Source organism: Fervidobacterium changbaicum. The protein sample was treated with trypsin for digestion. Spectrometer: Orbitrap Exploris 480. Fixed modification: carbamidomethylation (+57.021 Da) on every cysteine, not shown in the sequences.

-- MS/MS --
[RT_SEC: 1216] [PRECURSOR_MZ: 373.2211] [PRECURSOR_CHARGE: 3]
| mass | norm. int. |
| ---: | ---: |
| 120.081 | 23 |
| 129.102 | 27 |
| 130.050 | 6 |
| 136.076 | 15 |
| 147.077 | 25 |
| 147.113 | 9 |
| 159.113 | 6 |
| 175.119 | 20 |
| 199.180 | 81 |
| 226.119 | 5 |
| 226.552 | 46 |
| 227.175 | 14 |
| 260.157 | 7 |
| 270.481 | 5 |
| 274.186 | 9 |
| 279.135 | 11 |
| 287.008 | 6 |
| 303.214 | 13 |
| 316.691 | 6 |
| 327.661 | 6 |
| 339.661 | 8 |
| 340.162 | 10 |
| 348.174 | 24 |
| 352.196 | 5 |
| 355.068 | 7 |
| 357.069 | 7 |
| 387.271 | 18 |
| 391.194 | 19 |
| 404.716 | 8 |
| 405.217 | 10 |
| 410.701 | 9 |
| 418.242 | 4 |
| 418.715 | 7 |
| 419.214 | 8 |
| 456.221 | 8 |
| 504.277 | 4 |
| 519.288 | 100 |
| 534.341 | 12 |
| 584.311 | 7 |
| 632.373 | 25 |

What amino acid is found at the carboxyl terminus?
Arginine, written R.

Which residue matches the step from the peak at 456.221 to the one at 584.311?
Delta = 128.090; match: lysine (K) (residue mass 128.095).

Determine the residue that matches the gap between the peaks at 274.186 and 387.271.
The gap equals 113.085 and corresponds to leucine or isoleucine (L/I), which has a residue mass of 113.084.

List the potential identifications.
1) RPSDKFIVR (0.99)

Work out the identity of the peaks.
m/z 175.119: y(1)
m/z 274.186: y(2)
m/z 387.271: y(3)
m/z 534.341: y(4)
m/z 456.221: b(4)
m/z 584.311: b(5)
m/z 120.081: immonium F

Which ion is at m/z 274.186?
The peak at m/z 274.186 belongs to y(2), i.e. the last 2 residues (VR), charge 1+.

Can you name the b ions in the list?
b4 and b5.

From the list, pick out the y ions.
y1, y2, y3 and y4.